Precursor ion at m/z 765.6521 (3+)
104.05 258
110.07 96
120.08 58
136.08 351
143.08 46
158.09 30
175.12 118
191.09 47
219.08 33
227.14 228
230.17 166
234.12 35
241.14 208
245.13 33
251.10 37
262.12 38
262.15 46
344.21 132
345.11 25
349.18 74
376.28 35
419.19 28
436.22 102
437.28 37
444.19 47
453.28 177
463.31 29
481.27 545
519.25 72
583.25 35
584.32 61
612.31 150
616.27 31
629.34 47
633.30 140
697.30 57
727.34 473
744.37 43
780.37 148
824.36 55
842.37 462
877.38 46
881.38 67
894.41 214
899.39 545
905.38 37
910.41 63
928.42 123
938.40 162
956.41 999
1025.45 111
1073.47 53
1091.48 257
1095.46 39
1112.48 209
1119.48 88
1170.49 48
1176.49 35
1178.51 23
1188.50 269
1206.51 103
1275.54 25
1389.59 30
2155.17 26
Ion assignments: 175.12 = y1 +R, 262.15 = y2 +S, 349.18 = y3 +S, 436.22 = y4 +S, 583.25 = y5 +M(+15.99), 697.30 = y6 +N, 1176.49 = y10, 344.21 = b2 +(+229.16)-GG, 481.27 = b3 +H, 241.14 = b3++, 612.31 = b4 +M, 727.34 = b5 +D, 842.37 = b6 +D, 899.39 = b7 +G, 956.41 = b8 +G, 1119.48 = b9 +Y, 1206.51 = b10 +S, 158.09 = y1-NH3, 245.13 = y2-NH3, 419.19 = y4-NH3, 519.25 = y5-CH4SO, 633.30 = y6-CH4SO, 780.37 = y7-CH4SO, 894.41 = y8-CH4SO, 1025.45 = y9-CH4SO, 1112.48 = y10-CH4SO, 1275.54 = y11-CH4SO, 1389.59 = y13-CH4SO, 824.36 = b6-H2O, 881.38 = b7-H2O, 938.40 = b8-H2O, 1188.50 = b10-H2O, 453.28 = a3, 584.32 = a4, 928.42 = a8, 1091.48 = a9, 1178.51 = a10, 191.09 = SM-CO internal, 219.08 = SM internal, 234.12 = NF-CO internal, 251.10 = YS internal, 262.12 = NF internal, 345.11 = DDGG internal, 104.05 = immonium M, 110.07 = immonium H, 120.08 = immonium F, 136.08 = immonium Y, 230.17 = tag ion
Proposed peptide: (+229.16)-GGHMDDGGYSMNFNM(+15.99)SSSR (prob. 0.98)
Modifications: a TMT 6/10/11-plex tag on the N-terminus and oxidation on M15 | Theoretical neutral mass: 2293.9353 Da | Intensity explained: 90% | Backbone bonds with an ion: 15 of 18 | Neutral mass: 2293.934 Da

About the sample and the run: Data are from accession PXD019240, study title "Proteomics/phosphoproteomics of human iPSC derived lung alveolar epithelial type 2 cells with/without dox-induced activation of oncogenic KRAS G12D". Species of origin: Homo sapiens. Sample details: strain: iPSC line with NKX2-1 GFP and SFTPC tdTomato reporters; material: iPSC-derived alveolar epithelial type 2 cells; genotype: doxycycline-inducible KRAS G12D in AAVS1; extract: whole proteome; tmt mix: doxycycline vs vehicle. Protease for the digest: trypsin. Acquisition instrument: Q Exactive HF-X. Where isotope peaks gave a fragment's charge, it was converted to its singly charged m/z.